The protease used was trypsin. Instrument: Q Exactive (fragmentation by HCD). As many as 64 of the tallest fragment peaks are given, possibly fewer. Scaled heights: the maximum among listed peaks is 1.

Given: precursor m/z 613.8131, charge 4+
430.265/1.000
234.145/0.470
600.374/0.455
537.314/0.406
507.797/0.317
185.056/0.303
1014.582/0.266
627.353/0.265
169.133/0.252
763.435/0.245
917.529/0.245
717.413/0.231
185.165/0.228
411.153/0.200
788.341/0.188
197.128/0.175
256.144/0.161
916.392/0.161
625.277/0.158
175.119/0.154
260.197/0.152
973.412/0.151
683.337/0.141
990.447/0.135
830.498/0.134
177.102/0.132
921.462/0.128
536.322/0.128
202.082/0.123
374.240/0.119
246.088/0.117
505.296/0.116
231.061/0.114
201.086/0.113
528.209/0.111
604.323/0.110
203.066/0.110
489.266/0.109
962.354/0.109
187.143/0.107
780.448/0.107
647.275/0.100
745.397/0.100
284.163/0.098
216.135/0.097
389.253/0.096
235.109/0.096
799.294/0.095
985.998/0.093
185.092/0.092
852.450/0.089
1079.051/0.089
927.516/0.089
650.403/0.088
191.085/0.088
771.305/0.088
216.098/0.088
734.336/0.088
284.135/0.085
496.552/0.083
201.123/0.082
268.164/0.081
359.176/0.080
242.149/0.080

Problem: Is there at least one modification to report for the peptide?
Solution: No modifications to list.

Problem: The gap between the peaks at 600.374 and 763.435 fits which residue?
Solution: The spacing of 163.061 matches tyrosine (Y), whose residue mass is 163.063.

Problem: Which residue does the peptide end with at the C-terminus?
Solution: K = lysine.

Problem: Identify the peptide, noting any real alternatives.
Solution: MNLHEYQGKQLFAEYGLPVSK
Match probability: 99%
Runners-up: -

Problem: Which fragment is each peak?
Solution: y2-H2O = 216.135 | y2 = 234.145 | b2 = 246.088 | internal-GLP = 268.164 | b3 = 359.176 | y4 = 430.265 | y6 = 600.374 | b5 = 625.277 | y7 = 763.435 | b6-NH3 = 771.305 | b6 = 788.341 | b7 = 916.392 | b8 = 973.412

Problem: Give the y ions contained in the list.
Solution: y2, y4, y6 and y7.